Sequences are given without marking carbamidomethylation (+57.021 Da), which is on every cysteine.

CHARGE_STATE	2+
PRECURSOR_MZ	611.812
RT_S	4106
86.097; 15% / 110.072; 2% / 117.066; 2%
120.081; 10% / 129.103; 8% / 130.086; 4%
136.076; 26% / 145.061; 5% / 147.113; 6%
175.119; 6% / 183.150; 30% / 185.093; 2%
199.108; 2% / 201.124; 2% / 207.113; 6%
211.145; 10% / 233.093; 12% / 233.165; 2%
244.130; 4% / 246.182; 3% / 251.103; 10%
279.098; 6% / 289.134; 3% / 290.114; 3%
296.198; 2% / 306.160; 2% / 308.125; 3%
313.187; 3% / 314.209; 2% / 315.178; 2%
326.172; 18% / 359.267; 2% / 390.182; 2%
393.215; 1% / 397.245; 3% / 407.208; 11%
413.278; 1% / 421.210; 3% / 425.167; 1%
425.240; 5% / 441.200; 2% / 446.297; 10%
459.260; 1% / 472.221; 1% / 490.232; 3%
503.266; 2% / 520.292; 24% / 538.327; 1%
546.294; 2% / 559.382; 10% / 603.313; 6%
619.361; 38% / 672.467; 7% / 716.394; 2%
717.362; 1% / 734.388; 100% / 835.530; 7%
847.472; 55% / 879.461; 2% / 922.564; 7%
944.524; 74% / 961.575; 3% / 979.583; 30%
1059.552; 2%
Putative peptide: YDPLDVLTMR
How sure: 0.99
Molecular formula: C54H87N13O17S
Monoisotopic mass: 1221.6064 Da
Explained intensity: 71%
Bonds covered: 9 of 9
Order not fixed by the main ion series: none
Interpreted peaks: 175.119 is y1, 306.160 is y2, 407.208 is y3, 520.292 is y4, 619.361 is y5, 734.388 is y6, 847.472 is y7, 944.524 is y8, 1059.552 is y9, 279.098 is b2, 289.134 is y2-NH3, 390.182 is y3-NH3, 503.266 is y4-NH3, 717.362 is y6-NH3, 251.103 is a2, 183.150 is int. PL-CO, 211.145 is int. PL, 296.198 is int. VLT-H2O, 314.209 is int. VLT, 326.172 is int. DPL, 425.240 is int. PLDV, 441.200 is int. DPLD, 538.327 is int. PLDVL, 86.097 is imm. L/I, 136.076 is imm. Y
Another precursor seems to contribute: SGVGSYILSLVK (2+), giving 145.061 is b2, 147.113 is y1, 244.130 is b3, 246.182 is y2, 359.267 is y3, 446.297 is y4, 559.382 is y5, 672.467 is y6, 835.530 is y7, 922.564 is y8, 979.583 is y9

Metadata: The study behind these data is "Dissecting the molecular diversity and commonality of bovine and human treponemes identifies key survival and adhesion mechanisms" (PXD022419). Recorded for this sample: organism: Treponema phagedenis; material: cell pellet. The sample was digested using trypsin. The instrument in this experiment was Q Exactive.